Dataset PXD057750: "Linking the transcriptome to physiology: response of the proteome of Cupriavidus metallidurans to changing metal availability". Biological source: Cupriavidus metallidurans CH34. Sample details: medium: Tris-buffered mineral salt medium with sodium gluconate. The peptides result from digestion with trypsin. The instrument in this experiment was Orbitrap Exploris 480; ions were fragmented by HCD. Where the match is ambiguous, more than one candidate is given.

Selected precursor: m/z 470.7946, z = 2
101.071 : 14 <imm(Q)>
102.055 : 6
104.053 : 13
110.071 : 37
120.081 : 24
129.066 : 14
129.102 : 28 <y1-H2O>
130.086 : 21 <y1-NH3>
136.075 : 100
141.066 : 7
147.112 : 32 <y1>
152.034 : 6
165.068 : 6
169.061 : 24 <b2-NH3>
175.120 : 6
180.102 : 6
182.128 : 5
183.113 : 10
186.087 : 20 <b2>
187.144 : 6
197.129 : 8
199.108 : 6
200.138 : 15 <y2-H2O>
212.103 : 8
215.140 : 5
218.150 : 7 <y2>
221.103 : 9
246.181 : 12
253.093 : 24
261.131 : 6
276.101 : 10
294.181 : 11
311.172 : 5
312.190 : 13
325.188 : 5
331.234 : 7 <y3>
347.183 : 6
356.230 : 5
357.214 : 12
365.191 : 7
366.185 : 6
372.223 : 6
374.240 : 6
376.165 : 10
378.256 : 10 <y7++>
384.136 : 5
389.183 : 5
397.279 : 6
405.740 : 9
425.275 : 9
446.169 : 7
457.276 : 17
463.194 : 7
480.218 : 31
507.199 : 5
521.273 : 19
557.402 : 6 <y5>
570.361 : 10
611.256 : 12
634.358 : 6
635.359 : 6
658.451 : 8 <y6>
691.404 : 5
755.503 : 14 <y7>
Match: GQPTLILAK (0.99)
PTMs: none | Molecular formula: C43H77N11O12 | Theoretical neutral mass: 939.5753 Da | Precursor mass error: -0.7 ppm | Share of listed intensity explained: 26% | Cleavages seen: 6 of 8